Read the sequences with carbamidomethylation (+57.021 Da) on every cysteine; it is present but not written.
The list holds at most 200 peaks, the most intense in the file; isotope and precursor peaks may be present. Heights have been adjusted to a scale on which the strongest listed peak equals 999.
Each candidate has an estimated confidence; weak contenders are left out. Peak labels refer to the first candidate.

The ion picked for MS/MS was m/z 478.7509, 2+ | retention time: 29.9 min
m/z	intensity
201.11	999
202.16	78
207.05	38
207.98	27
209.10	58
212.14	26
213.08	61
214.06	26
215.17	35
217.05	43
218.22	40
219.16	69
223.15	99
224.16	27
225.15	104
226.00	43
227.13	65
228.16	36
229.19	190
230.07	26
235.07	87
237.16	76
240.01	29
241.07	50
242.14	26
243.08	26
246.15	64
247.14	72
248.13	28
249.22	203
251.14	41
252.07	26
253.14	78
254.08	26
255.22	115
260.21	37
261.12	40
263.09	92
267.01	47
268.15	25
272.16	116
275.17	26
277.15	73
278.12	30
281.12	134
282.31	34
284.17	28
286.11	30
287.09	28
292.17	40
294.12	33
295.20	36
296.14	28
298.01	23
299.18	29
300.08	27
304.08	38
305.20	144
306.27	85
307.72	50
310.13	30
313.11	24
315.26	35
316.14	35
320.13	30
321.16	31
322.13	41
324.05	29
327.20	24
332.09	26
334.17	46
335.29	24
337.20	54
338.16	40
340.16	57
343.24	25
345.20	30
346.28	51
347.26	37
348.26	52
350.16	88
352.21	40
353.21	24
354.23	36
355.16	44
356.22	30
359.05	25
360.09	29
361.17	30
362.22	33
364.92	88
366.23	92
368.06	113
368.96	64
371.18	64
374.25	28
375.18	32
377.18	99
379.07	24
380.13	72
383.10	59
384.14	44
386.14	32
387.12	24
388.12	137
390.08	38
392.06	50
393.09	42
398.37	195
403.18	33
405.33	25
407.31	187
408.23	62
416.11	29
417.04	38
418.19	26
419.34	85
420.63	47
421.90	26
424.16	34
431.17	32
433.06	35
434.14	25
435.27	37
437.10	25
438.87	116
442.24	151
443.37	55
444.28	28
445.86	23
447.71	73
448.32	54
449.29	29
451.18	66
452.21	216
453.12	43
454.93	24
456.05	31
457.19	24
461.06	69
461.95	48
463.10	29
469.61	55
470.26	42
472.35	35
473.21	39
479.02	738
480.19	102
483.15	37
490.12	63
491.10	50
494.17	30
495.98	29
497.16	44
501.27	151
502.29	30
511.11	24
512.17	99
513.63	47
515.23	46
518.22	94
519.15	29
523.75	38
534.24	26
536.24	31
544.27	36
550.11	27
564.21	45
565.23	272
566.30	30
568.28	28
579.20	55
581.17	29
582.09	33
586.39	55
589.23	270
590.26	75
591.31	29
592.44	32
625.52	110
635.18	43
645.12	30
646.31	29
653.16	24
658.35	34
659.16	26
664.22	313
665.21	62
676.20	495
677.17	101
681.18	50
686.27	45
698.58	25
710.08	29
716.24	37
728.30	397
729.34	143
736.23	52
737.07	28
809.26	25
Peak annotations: b2-H2O (263.09), y2 (272.16), b2 (281.12), b3-H2O (350.16), b3 (368.06), y3 (371.18), y7^2+ (407.31), y4 (442.24), y4 iso1 (443.37), y5 (589.23), y5 iso1 (590.26), y6 (676.20), y6 iso1 (677.17)
Sequence: (ac)-THSFAVPR
Conf.: 99%
Mods: acetylation on the N-terminus | Explained intensity: 14% | Bond coverage: 6 of 7 | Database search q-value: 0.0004 | Source protein: Methylthioribose-1-phosphate isomerase (mtnA, O31662) | Residues: 2-9 | Taxon: Bacillus subtilis | Residues whose order the peaks leave open: P7-R8

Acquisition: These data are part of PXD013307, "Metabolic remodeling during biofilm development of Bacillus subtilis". Material from Bacillus subtilis subsp. subtilis NCIB 3610 = ATCC 6051 = DSM 10 was analysed. Protease: trypsin. Fragmentation: HCD. The fragment scans are low resolution (about ±0.5 m/z).